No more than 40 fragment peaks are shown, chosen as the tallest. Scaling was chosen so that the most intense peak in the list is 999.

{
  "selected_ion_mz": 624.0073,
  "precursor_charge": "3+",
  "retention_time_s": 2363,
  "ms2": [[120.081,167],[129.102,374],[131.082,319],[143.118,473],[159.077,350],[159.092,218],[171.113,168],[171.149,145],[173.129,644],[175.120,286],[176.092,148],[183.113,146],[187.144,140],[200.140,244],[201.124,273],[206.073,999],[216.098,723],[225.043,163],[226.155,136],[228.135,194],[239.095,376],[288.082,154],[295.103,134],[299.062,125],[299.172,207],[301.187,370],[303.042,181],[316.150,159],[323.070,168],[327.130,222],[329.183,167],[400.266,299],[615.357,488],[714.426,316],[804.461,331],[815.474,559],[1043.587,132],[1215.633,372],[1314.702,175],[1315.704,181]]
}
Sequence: SAGIQVVGDDLTVTNPKR (very high, 99%)
Modified residues: none
Chemical formula: C79H136N24O28
Error: +2.4 ppm
Matched intensity: 45%
Backbone bonds with an ion: 11 of 17
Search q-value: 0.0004
What each peak is: a2 131.082, b2 159.077, y1 175.120, b3 216.098, internal GDD 288.082, internal GIQ 299.172, a4 301.187, b4 329.183, y3 400.266, y5 615.357, y6 714.426, y7 815.474, y9 1043.587, y11 1215.633, y12 1314.702, y12 iso1 1315.704

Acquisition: The origin of the sample is Homo sapiens. Sample details: material: organoid conditioned medium; treatment: forskolin; dose: 10 µM; time: 24 h secretion after 5 days differentiation; extract: 10 kDa filtrate, endogenous peptides. The protein sample was treated with trypsin for digestion. Spectra were recorded on Q Exactive HF using HCD fragmentation.